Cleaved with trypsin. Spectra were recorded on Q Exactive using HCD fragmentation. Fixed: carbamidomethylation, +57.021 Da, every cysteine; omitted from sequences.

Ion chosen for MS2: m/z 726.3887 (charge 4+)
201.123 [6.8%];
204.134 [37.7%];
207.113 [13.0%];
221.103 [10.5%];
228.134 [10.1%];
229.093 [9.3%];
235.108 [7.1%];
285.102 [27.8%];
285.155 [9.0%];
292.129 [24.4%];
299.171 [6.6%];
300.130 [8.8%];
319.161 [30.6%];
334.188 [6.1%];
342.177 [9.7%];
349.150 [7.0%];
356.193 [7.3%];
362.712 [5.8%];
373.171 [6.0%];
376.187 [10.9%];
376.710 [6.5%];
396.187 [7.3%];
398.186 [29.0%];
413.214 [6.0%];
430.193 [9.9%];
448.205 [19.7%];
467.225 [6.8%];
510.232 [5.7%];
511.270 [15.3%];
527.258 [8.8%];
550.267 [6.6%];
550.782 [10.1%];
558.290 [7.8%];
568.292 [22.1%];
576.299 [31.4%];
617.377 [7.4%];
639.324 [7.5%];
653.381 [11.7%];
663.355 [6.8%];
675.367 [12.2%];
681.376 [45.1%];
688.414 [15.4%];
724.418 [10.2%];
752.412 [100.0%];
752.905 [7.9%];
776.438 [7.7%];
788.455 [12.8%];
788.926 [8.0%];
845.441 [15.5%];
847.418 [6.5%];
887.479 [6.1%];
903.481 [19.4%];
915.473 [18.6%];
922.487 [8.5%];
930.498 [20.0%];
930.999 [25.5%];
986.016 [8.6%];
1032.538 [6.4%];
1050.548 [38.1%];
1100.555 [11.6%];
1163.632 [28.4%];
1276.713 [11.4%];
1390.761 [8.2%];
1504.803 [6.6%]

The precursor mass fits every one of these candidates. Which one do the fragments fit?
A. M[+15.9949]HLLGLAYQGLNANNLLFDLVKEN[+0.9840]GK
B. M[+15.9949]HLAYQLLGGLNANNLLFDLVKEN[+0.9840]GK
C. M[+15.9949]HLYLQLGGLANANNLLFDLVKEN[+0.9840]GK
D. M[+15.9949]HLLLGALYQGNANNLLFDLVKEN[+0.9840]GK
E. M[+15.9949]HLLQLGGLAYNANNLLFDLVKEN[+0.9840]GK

A, that is, M[+15.9949]HLLGLAYQGLNANNLLFDLVKEN[+0.9840]GK. Matches among the b and y ions: 26 for A, 19 for B, 18 for C, 20 for D and 20 for E.

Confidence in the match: strong, 95%
Annotated peaks: 204.134 is y2+, 207.113 is int(AY-CO), 221.103 is b2-CH4SO+, 228.134 is int(LN), 229.093 is int(NN), 235.108 is int(AY), 285.102 is b2+, 285.155 is int(GLN), 292.129 is int(YQ), 299.171 is int(QGL), 300.130 is int(NAN), 319.161 is y3+, 334.188 is b3-CH4SO+, 342.177 is int(NNL), 349.150 is int(YQG), 356.193 is int(GLNA), 373.171 is int(KEN[+0.9840]), 376.187 is int(LFD), 376.710 is b7++, 398.186 is b3+, 413.214 is int(QGLN), 430.193 is y4-H2O+, 448.205 is y4+, 511.270 is b4+, 550.782 is b10++, 558.290 is y5-H2O+, 568.292 is b5+, 576.299 is y5+, 617.377 is b6-CH4SO+, 653.381 is a6+, 663.355 is y18+++, 675.367 is y6+, 681.376 is b6+, 688.414 is b7-CH4SO+, 724.418 is a7+, 752.412 is b7+, 752.905 is y13++, 788.455 is y7+, 845.441 is y15++, 887.479 is a8+, 903.481 is y8+, 915.473 is b8+, 930.498 is y17++, 930.999 is y17++ iso1, 986.016 is y18-NH3++, 1032.538 is y9-H2O+, 1050.548 is y9+, 1100.555 is b10+, 1163.632 is y10+, 1276.713 is y11+, 1390.761 is y12+, 1504.803 is y13+